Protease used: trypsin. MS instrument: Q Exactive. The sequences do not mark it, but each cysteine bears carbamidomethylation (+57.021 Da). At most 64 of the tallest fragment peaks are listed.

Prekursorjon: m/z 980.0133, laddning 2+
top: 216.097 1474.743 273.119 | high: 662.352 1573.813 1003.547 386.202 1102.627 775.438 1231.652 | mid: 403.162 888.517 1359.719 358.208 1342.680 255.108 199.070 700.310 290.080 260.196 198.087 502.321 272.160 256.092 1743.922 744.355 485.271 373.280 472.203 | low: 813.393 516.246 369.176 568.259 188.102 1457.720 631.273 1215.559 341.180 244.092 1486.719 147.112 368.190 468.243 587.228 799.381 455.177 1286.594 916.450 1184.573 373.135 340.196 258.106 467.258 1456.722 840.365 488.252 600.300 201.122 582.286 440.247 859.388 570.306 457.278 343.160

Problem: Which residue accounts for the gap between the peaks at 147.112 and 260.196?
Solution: That is a gap of 113.084, so it matches leucine or isoleucine (L/I) (residue mass 113.084).

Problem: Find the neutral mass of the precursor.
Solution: It comes to 1958.012 Da, via (m/z − 1.00728) × 2.

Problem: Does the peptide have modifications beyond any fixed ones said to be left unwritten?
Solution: No, there is none to report.

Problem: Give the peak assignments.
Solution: y1 +K 147.112 | y2 +L 260.196 | y3 +I 373.280 | y4 +E 502.321 | y5 +C 662.352 | y6 +I 775.438 | y7 +L 888.517 | y8 +D 1003.547 | y9 +V 1102.627 | y10 +E 1231.652 | y11 +Q 1359.719 | y12 +D 1474.743 | y13 +V 1573.813 | y15 +GL 1743.922 | b2 +NT 216.097 | b3 +G 273.119 | b4 +L 386.202 | b5 +V 485.271 | b6 +D 600.300 | b11 1184.573 | y11-NH3 1342.680 | y12-H2O 1456.722 | b2-H2O 198.087 | b2-NH3 199.070 | b3-H2O 255.108 | b3-NH3 256.092 | b4-H2O 368.190 | b4-NH3 369.176 | b5-H2O 467.258 | b5-NH3 468.243 | b6-H2O 582.286 | b8-NH3 840.365 | a2 188.102 | a4 358.208 | a5 457.278 | DQ internal 244.092 | QE internal 258.106 | TGL internal 272.160 | CE internal 290.080 | VDQ internal 343.160 | DQE internal 373.135 | ICE internal 403.162 | VDQE internal 472.203 | LICE internal 516.246

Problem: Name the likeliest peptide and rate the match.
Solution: NTGLVDQEVDLICEILK
Probability: 99%
Close rivals: none found

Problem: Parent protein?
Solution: Synembryn-A (MEDL_45768, A0A8S3TNJ0), residues 216 to 232.

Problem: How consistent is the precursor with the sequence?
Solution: Calculation gives m/z 980.0088, hence an error of +4.6 ppm.